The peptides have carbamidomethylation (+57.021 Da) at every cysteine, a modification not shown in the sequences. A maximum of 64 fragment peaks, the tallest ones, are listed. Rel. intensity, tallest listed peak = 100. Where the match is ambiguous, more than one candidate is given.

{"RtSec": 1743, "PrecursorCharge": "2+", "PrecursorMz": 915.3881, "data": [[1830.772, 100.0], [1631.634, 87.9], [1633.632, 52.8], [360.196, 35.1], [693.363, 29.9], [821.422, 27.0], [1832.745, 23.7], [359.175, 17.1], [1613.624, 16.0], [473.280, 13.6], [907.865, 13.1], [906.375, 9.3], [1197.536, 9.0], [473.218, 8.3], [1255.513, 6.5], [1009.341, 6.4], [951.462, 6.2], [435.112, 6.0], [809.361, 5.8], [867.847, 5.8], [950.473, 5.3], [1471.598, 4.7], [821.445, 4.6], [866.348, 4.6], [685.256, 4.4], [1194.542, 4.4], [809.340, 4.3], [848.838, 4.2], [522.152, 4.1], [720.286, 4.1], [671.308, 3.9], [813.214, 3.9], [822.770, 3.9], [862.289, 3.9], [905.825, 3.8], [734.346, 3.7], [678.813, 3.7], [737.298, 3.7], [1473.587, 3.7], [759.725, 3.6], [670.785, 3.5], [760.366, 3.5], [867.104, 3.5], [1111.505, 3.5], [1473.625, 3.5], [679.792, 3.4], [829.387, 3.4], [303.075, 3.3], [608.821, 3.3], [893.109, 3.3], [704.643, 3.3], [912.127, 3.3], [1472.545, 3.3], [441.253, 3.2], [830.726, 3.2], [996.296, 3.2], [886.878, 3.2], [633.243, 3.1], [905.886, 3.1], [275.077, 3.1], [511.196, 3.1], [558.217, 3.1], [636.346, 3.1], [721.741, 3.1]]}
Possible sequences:
* VVCGGCSCEQGYLGQR	confident, 99%
Modified residues: only the fixed ones
Calculated mass: 1828.7655 Da
Order taken from the database: G14-R16
Matched peaks: b3 (359.175) | y3 (360.196) | CGGC internal (435.112) | b5 (473.218) | y4 (473.280) | b6 (633.243) | y5 (636.346) | y6 (693.363) | b7 (720.286) | y7 (821.422) | b8-H2O (862.289) | precursor-H2O²⁺ (906.375) | y8 (950.473) | b9 (1009.341) | y10 (1197.536) | y13 (1471.598) | y14-H2O (1613.624) | y14 (1631.634)

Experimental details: Proteins were proteolysed with trypsin. Acquired on timsTOF Pro.